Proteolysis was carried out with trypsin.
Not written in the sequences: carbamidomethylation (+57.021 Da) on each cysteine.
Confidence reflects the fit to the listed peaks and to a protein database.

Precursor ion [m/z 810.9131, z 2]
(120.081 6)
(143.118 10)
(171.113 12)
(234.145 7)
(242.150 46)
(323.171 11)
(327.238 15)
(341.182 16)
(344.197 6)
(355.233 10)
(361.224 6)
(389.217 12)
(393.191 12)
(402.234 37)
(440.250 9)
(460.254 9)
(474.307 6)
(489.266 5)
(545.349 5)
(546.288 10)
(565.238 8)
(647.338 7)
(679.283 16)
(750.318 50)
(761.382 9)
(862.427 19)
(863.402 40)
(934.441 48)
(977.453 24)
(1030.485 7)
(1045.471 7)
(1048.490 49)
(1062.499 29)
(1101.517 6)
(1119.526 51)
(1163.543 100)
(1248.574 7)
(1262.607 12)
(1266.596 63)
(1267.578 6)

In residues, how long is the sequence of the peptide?
Its length is 17 residues.

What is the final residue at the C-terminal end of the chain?
K = lysine.

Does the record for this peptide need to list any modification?
Modifications to report: none.

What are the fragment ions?
234.145 (y2 +SK), 402.234 (y4 +PA), 489.266 (y5 +S), 546.288 (y6 +G), 647.338 (y7 +T), 761.382 (y8 +N), 862.427 (y9 +T), 977.453 (y10 +D), 1048.490 (y11 +A), 1119.526 (y12 +A), 1266.596 (y13 +F), 242.150 (b3 +AGL), 355.233 (b4 +I), 1030.485 (y11-H2O), 1101.517 (y12-H2O), 1248.574 (y13-H2O), 327.238 (a4), 120.081 (Imm-F)

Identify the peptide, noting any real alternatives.
AGLIFAADTNTGSPASK - 99%
Likely also present: GISTVTQAIANGDMSR [z=2] - 171.113 (b2), 393.191 (y3), 565.238 (y5), 679.283 (y6), 750.318 (y7), 863.402 (y8), 934.441 (y9), 1062.499 (y10), 1163.543 (y11), 1262.607 (y12)